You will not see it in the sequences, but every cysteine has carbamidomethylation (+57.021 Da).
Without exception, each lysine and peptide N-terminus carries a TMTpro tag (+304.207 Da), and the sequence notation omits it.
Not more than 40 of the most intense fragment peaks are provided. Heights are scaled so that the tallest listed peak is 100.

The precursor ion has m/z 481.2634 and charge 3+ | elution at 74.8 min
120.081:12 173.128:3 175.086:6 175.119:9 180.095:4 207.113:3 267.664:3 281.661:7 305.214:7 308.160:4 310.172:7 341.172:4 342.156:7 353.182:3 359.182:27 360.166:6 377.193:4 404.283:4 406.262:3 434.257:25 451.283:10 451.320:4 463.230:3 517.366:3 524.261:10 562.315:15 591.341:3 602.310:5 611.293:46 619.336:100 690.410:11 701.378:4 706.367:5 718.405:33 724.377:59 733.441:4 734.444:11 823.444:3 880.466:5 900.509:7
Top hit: EQGVLSFW(+15.99)R
Confidence: very likely
Not ruled out: nothing close
Mods: oxidation on W8
Elemental formula: C60[13C]7H101N15[15N]2O18
Theoretical neutral mass: 1440.7686 Da
Backbone bonds with an ion: 8 of 8
Ions assigned:
175.119	y1
377.193	y2
524.261	y3
611.293	y4
724.377	y5
823.444	y6
880.466	y7
434.257	b1
562.315	b2
619.336	b3
718.405	b4
359.182	y2-H2O
360.166	y2-NH3
706.367	y5-H2O
602.310	b3-NH3
701.378	b4-NH3
900.509	b6-H2O
406.262	a1
591.341	a3
690.410	a4
120.081	imm F
305.214	tag ion

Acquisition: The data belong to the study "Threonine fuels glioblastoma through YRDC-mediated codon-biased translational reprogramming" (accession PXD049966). The sample analysed here came from Homo sapiens. Recorded for this sample: strain: GSC456; material: glioblastoma stem cells; health: glioblastoma; fraction: 04. Proteins were cut into peptides with trypsin. Instrument: Orbitrap Fusion Lumos (fragmentation by HCD).